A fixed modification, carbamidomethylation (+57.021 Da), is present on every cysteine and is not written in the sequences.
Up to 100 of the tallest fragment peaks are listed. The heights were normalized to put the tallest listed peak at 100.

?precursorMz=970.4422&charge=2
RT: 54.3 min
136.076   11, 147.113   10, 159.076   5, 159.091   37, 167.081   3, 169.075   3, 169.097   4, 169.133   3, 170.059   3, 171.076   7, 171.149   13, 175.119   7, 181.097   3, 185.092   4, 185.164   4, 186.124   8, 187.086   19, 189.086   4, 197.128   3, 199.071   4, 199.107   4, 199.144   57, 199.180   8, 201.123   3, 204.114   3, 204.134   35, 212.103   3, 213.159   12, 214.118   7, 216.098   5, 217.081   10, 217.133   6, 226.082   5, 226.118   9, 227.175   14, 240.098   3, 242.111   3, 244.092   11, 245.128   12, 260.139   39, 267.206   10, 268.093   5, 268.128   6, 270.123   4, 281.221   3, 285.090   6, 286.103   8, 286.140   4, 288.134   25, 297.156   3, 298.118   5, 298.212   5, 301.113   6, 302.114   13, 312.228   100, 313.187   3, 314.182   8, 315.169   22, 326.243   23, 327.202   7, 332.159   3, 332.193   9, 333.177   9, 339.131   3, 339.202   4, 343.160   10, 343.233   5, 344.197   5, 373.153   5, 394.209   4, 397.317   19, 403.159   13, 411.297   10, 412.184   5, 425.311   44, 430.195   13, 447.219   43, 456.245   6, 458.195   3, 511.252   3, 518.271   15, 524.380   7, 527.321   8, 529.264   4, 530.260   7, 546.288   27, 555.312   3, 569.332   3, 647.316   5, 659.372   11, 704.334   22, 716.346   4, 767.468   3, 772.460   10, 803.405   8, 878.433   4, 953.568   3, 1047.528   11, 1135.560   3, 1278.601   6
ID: TWDTSAGSSPFVGEWQGK [0.99]
Formula: C87H122N22O29
Calculated monoisotopic mass: 1938.8748 Da
Explained intensity: 30%
Backbone bonds with an ion: 11 of 17
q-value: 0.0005
Observed mass: 1938.870 Da
What each peak is: 260.139 -> a2; 159.091 -> imm W; 204.134 -> y2; 288.134 -> b2; 704.334 -> y6; 315.169 -> y3-NH3; 518.271 -> y4; 403.159 -> b3; 1047.528 -> y9; 147.113 -> y1; 332.193 -> y3; 314.182 -> y3-H2O; 803.405 -> y7; 186.124 -> y2-H2O; 530.260 -> int PFVGE; 268.128 -> int VGE-H2O; 1278.601 -> y12; 344.197 -> int PFV; 216.098 -> int SAG; 647.316 -> y5; 373.153 -> int GEW; 270.123 -> b2-H2O; 286.140 -> int VGE; 332.159 -> int SPF

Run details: Proteolysis: trypsin. Fragment ions were generated by HCD.